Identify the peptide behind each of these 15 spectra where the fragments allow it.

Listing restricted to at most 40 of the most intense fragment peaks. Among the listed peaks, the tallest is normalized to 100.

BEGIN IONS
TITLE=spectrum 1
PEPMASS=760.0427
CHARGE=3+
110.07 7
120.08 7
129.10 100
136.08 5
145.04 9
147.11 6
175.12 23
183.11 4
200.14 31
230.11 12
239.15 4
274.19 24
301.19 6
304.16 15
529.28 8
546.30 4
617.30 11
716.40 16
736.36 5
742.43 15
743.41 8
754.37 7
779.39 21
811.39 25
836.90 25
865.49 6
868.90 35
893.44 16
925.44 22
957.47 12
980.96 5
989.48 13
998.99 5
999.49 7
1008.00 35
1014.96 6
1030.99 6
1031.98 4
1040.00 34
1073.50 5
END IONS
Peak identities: 175.12 y1 | 304.16 y2 | 811.39 y13++ | 868.90 y14++ | 925.44 y15++ | 989.48 y16++ | 1040.00 y17++ | 736.36 y18+++ | 200.14 b2 | 301.19 b3 | 1073.50 y9-CH4SO | 779.39 y13-CH4SO++ | 836.90 y14-CH4SO++ | 893.44 y15-CH4SO++ | 957.47 y16-CH4SO++ | 980.96 y16-NH3++ | 1008.00 y17-CH4SO++ | 1030.99 y17-H2O++ | 183.11 b2-NH3 | 754.37 parent-NH3+++
Putative peptide: AKTQIN(+0.98)SQLRPMM(+15.99)SELEER 0.45 / AKTQIN(+0.98)SQLRPM(+15.99)MSELEER 0.35
Localization is not certain.
Source protein: Laminin subunit gamma-2 (LAMC2, Q13753)
Protein positions: 1130-1148

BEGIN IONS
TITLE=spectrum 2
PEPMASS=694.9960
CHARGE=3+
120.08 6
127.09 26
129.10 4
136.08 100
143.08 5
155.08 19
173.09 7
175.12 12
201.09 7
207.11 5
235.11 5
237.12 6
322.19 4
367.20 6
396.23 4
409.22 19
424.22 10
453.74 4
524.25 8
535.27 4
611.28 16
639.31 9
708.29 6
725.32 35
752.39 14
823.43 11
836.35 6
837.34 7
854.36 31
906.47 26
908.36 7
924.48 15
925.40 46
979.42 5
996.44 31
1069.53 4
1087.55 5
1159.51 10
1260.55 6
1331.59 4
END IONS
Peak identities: 175.12 y1 | 322.19 y2 | 409.22 y3 | 524.25 y4 | 611.28 y5 | 725.32 y6 | 854.36 y7 | 925.40 y8 | 996.44 y9 | 1159.51 y10 | 1260.55 y11 | 1331.59 y12 | 155.08 b2 | 424.22 b5 | 639.31 b8 | 752.39 b9 | 823.43 b10 | 924.48 b11 | 1087.55 b12 | 708.29 y6-NH3 | 836.35 y7-H2O | 837.34 y7-NH3 | 979.42 y9-NH3 | 906.47 b11-H2O | 1069.53 b12-H2O | 127.09 a2 | 396.23 a5 | 143.08 AA internal | 173.09 AT internal | 201.09 AE internal | 207.11 YA-CO internal | 235.11 YA internal | 367.20 PP(+15.99)GV internal | 120.08 F immonium | 136.08 Y immonium
Putative peptide: GPP(+15.99)GVSGALATYAAENSDSFR 0.70

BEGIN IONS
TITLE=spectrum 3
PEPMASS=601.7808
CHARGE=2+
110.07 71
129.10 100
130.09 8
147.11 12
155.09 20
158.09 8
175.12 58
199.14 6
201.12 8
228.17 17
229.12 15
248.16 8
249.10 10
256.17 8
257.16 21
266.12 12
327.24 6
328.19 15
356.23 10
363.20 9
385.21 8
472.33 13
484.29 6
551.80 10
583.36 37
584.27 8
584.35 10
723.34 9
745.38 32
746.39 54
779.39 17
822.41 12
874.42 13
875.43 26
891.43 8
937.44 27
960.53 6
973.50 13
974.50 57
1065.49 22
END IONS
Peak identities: 175.12 y1 | 723.34 y6 | 822.41 y7 | 937.44 y8 | 1065.49 y9 | 266.12 b2 | 158.09 y1-NH3 | 249.10 b2-NH3 | 110.07 H immonium
Putative peptide: HQDVFS(+27.99)SAQR 0.45 / HQDVFSS(+27.99)AQR 0.40
Localization is not certain.
Source protein: Laminin subunit gamma-2 (LAMC2, Q13753)
Protein positions: 236-245

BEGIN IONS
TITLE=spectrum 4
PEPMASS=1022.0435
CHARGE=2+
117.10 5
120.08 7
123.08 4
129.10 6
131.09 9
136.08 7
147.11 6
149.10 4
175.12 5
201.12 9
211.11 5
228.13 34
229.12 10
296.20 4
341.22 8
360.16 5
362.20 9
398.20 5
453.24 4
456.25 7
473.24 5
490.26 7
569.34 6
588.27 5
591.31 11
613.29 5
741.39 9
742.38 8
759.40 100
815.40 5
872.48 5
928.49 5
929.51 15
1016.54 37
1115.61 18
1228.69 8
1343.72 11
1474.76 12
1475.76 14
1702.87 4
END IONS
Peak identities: 147.11 y1 | 362.20 y3 | 490.26 y4 | 591.31 y5 | 759.40 y7 | 872.48 y8 | 929.51 y9 | 1016.54 y10 | 1115.61 y11 | 1228.69 y12 | 1343.72 y13 | 1474.76 y14 | 1702.87 y16 | 228.13 b2 | 341.22 b3 | 456.25 b4 | 815.40 b7 | 928.49 b8 | 129.10 y1-H2O | 473.24 y4-NH3 | 741.39 y7-H2O | 742.38 y7-NH3 | 211.11 b2-NH3 | 201.12 LN(+0.98)-CO internal | 229.12 LN(+0.98) internal | 360.16 N(+0.98)LM internal | 398.20 PATQ internal | 1475.76 y14 isotope
Putative peptide: VQLN(+0.98)LMDLVSGIPATQSQK 0.99
Mass error: +0.3 ppm
Intensity explained: 85%
Source protein: Laminin subunit beta-3 (LAMB3, Q13751)
Protein positions: 189-207
Residues the ladder does not order: V1-Q2, P13-A14, S17-Q18

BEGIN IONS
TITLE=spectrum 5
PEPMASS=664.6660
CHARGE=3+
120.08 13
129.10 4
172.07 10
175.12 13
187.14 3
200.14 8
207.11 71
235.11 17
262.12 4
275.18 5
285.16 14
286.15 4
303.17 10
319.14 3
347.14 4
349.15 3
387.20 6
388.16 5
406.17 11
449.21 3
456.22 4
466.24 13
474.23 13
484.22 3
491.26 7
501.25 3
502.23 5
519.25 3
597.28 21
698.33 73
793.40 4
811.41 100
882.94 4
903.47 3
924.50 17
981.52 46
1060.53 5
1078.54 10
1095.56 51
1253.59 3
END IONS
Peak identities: 882.94 y15++ | 285.16 b3 | 129.10 y1-H2O | 200.14 a2
Putative peptide: NLGNWKEEAQQLLQNGK with a sodium ion in place of a proton (+21.982 Da); the site is not settled 0.30

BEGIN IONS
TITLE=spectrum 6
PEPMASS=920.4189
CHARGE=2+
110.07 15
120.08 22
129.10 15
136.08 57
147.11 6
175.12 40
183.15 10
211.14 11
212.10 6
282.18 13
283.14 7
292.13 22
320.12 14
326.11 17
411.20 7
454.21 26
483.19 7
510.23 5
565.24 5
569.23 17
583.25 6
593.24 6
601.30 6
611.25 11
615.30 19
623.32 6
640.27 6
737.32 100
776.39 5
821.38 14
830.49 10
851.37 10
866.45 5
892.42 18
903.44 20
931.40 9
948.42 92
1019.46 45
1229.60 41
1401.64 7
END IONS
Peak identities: 175.12 y1 | 326.11 y2 | 454.21 y3 | 569.23 y4 | 640.27 y5 | 737.32 y6 | 851.37 y7 | 948.42 y8 | 1019.46 y9 | 510.23 y9++ | 1229.60 y11 | 615.30 y11++ | 1401.64 y13 | 292.13 b3 | 611.25 b6 | 821.38 b8 | 892.42 b9 | 931.40 y8-NH3 | 593.24 b6-H2O | 583.25 a6 | 183.15 PL-CO internal | 211.14 PL internal | 212.10 PN internal | 282.18 PLA internal | 283.14 APN internal | 320.12 FGD internal | 483.19 YFGD internal | 623.32 PNPADK internal | 120.08 F immonium | 136.08 Y immonium
Putative peptide: AGYFGDPLAPNPADKC(+47.98)R 0.90
Mass error: -1.4 ppm
Intensity explained: 88%
Source protein: Laminin subunit gamma-2 (LAMC2, Q13753)
Protein positions: 555-571
Residues the ladder does not order: A1-Y3, G5-D6, P7-L8

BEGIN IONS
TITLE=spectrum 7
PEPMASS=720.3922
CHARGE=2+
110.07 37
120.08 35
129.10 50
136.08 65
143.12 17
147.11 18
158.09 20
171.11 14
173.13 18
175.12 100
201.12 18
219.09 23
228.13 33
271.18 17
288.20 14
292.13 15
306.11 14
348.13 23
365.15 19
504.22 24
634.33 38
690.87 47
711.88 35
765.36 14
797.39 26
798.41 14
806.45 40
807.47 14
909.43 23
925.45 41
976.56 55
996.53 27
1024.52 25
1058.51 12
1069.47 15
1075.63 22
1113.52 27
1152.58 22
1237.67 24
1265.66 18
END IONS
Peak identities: 175.12 y1 | 288.20 y2 | 806.45 y6 | 976.56 y8 | 1075.63 y9 | 365.15 b3 | 634.33 b6 | 797.39 b7 | 925.45 b8 | 1024.52 b9 | 1152.58 b10 | 1265.66 b11 | 158.09 y1-NH3 | 271.18 y2-NH3 | 348.13 b3-NH3 | 504.22 b5-NH3 | 996.53 a9 | 1237.67 a11 | 711.88 parent-NH3++ | 143.12 GI-CO internal | 171.11 GI internal | 228.13 QV internal | 292.13 YQ internal | 136.08 Y immonium
Putative peptide: RGEVGIYQVQLR with a sodium ion in place of a proton (+21.982 Da); the site is not settled 0.90
Source protein: Integrin beta-4 (ITGB4, P16144)
Protein positions: 402-413

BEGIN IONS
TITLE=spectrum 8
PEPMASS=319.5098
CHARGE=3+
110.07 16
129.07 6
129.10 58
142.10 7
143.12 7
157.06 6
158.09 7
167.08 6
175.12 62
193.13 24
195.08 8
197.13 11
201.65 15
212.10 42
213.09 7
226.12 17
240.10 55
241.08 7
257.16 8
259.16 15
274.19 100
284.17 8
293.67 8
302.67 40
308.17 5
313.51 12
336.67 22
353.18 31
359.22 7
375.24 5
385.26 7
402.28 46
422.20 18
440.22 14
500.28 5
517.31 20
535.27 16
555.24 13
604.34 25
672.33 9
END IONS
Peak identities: 175.12 y1 | 274.19 y2 | 402.28 y3 | 201.65 y3++ | 517.31 y4 | 259.16 y4++ | 604.34 y5 | 302.67 y5++ | 359.22 y6++ | 240.10 b2 | 353.18 b3 | 440.22 b4 | 555.24 b5 | 158.09 y1-NH3 | 257.16 y2-NH3 | 385.26 y3-NH3 | 193.13 y3-NH3++ | 500.28 y4-NH3 | 293.67 y5-H2O++ | 422.20 b4-H2O | 212.10 a2 | 313.51 parent-H2O+++
Putative peptide: QE(-18.01)LSDKVR 0.85
Mass error: -1.2 ppm
Intensity explained: 72%
Source protein: Laminin subunit alpha-3 (LAMA3, Q16787)
Protein positions: 2120-2127
Residues the ladder does not order: Q1-E2

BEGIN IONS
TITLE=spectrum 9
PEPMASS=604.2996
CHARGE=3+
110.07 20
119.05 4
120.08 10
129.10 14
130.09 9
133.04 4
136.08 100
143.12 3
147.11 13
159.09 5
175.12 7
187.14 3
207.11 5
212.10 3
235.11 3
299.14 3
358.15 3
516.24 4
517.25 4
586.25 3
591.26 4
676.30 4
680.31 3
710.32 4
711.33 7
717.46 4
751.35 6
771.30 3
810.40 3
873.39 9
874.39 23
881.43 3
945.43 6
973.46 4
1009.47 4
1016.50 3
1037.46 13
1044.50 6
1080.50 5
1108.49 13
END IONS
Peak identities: 147.11 y1 | 717.46 y7 | 771.30 b7 | 676.30 b12++ | 129.10 y1-H2O | 130.09 y1-NH3 | 110.07 H immonium | 133.04 C(cam) immonium | 159.09 W immonium
Putative peptide: QS(-18.01)LC(+57.02)DGQWHSVAVTIK 0.20 / QSLC(+57.02)D(-18.01)GQWHSVAVTIK 0.15
Localization is not certain.

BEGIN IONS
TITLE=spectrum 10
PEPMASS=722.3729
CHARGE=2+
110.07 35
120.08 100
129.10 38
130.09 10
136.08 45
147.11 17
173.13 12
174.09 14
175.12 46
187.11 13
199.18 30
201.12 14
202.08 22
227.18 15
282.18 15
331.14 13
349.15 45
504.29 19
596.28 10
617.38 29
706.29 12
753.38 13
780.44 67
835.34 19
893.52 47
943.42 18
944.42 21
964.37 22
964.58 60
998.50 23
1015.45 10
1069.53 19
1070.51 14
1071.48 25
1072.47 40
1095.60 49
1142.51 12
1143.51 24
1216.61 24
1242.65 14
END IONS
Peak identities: 175.12 y1 | 504.29 y4 | 617.38 y5 | 780.44 y6 | 893.52 y7 | 1095.60 y9 | 202.08 b2 | 349.15 b3 | 331.14 b3-H2O | 174.09 a2 | 173.13 LS-CO internal | 201.12 LS internal | 120.08 F immonium | 136.08 Y immonium
Putative peptide: NSFMALYLSK(+57.02)GR 0.70

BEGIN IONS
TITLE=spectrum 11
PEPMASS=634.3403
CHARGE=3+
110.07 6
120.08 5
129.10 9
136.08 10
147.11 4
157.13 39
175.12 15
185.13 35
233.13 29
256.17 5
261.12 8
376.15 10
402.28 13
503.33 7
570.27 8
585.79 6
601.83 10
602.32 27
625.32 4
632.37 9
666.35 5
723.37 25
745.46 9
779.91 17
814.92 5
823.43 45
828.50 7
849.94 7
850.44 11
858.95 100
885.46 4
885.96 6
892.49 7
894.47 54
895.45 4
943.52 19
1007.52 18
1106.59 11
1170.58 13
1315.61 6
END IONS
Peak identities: 175.12 y1 | 402.28 y3 | 601.83 y10++ | 666.35 y11++ | 723.37 y12++ | 779.91 y13++ | 823.43 y14++ | 858.95 y15++ | 894.47 y16++ | 185.13 b2 | 256.17 b3 | 814.92 y14-NH3++ | 849.94 y15-H2O++ | 850.44 y15-NH3++ | 885.46 y16-H2O++ | 885.96 y16-NH3++ | 157.13 a2
Putative peptide: LAASLNEARQ(+0.98)ELSDKVR 0.90
Mass error: -1.2 ppm
Intensity explained: 63%
Source protein: Laminin subunit alpha-3 (LAMA3, Q16787)
Protein positions: 2111-2127
Residues the ladder does not order: A8-D14, K15-V16

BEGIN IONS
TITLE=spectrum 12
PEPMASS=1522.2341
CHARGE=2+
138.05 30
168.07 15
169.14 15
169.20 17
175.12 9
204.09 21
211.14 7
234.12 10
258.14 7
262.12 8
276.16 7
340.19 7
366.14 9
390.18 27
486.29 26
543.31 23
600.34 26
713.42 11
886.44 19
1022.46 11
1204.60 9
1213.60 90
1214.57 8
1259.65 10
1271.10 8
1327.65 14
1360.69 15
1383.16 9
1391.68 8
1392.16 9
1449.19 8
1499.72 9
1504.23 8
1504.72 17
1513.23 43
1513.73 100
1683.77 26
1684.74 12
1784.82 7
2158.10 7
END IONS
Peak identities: 276.16 y2 | 486.29 y4 | 543.31 y5 | 600.34 y6 | 713.42 y7 | 1213.60 y23++ | 1271.10 y24++ | 1327.65 y25++ | 1391.68 y26++ | 262.12 b2 | 390.18 b3 | 1449.19 b27++ | 258.14 y2-H2O | 1214.57 y12-NH3 | 1204.60 y23-H2O++ | 1383.16 y26-NH3++ | 234.12 a2 | 1513.23 parent-H2O++ | 1513.73 parent-NH3++ | 211.14 PL internal | 340.19 PLE internal
Putative peptide: NFQLDSKPLYTPSSSFGVS(+27.99)SC(+57.02)LGGPLEK 0.15 / NFQLDSKPLYTPSSSFGVSS(+27.99)C(+57.02)LGGPLEK 0.15
Localization is not certain.

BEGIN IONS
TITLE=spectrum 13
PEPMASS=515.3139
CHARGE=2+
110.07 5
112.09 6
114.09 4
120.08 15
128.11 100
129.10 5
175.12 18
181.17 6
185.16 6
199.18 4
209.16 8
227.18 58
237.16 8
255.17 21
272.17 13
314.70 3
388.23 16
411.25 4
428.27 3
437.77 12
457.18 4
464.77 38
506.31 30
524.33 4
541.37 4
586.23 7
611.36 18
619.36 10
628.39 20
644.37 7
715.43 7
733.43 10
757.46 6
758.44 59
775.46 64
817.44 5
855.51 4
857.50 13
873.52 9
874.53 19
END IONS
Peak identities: 175.12 y1 | 272.17 y2 | 428.27 y3 | 628.39 y5 | 314.70 y5++ | 775.46 y6 | 388.23 y6++ | 874.53 y7 | 437.77 y7++ | 255.17 b2 | 855.51 b7 | 411.25 y3-NH3 | 524.33 y4-NH3 | 611.36 y5-NH3 | 758.44 y6-NH3 | 857.50 y7-NH3 | 237.16 b2-H2O | 128.11 a1 | 227.18 a2 | 506.31 parent-H2O++ | 112.09 R-NH3 immonium | 120.08 F immonium
Putative peptide: (+42.01)-LVFSIRPR 0.85
Mass error: +0.1 ppm
Intensity explained: 78%
Source protein: Laminin subunit alpha-3 (LAMA3, Q16787)
Protein positions: 3182-3189
Residues the ladder does not order: S4-I5

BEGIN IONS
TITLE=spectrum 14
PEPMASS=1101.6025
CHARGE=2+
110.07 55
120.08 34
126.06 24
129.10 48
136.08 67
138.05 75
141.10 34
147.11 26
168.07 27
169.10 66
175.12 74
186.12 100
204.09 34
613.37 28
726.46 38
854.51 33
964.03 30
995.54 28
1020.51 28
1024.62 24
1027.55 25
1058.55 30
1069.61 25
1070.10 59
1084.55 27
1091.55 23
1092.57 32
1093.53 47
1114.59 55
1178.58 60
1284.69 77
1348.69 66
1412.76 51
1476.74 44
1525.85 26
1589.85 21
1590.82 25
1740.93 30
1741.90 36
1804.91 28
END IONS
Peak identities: 175.12 y1 | 1020.51 y9 | 1091.55 y10 | 1178.58 y11 | 1348.69 y13 | 1476.74 y14 | 1589.85 y15 | 1804.91 y17 | 995.54 y18++ | 613.37 b5 | 726.46 b6 | 854.51 b7 | 1024.62 b9 | 1027.55 y10-CH4SO | 1114.59 y11-CH4SO | 1284.69 y13-CH4SO | 1412.76 y14-CH4SO | 1740.93 y17-CH4SO | 1069.61 parent-CH4SO++ | 1070.10 parent-CH4SO++ isotope
Putative peptide: LVK(+57.02)SQLQGLSASAGLLEQM(+15.99)R 0.40

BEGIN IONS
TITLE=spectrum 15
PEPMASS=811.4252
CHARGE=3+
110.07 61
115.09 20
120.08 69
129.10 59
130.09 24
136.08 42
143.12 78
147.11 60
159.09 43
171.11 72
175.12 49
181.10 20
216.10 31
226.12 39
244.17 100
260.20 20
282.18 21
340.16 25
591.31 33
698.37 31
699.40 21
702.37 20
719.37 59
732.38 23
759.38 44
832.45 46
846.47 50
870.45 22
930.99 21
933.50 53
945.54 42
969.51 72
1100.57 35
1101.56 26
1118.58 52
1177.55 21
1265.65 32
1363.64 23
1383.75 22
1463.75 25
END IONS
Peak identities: 175.12 y1 | 591.31 y5 | 719.37 y6 | 832.45 y7 | 933.50 y8 | 1118.58 y10 | 1265.65 y11 | 1463.75 y13 | 732.38 y13++ | 759.38 b7 | 969.51 b9 | 1100.57 y10-H2O | 1101.56 y10-NH3 | 226.12 QP internal | 282.18 API internal | 110.07 H immonium | 120.08 F immonium
Putative peptide: (+27.99)-VPTQPHAPIPTFGQTIQTTVDR 0.35 / VPT(+27.99)QPHAPIPTFGQTIQTTVDR 0.05
Localization is not certain.

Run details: Sample: Homo sapiens. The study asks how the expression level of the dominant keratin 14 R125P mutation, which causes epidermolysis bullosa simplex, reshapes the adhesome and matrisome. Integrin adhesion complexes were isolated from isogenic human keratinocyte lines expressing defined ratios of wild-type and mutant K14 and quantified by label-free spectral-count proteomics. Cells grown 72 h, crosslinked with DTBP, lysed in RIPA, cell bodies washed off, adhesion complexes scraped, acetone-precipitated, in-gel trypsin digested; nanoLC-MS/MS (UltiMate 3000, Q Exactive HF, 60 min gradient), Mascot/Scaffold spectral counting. Conditions of this sample: material: integrin adhesion complexes from keratinocytes; time: 72 h culture; extract: DTBP-crosslinked integrin adhesion complex isolation, in-gel trypsin digestion. The enzyme used for digestion was trypsin. Run on Q Exactive HF.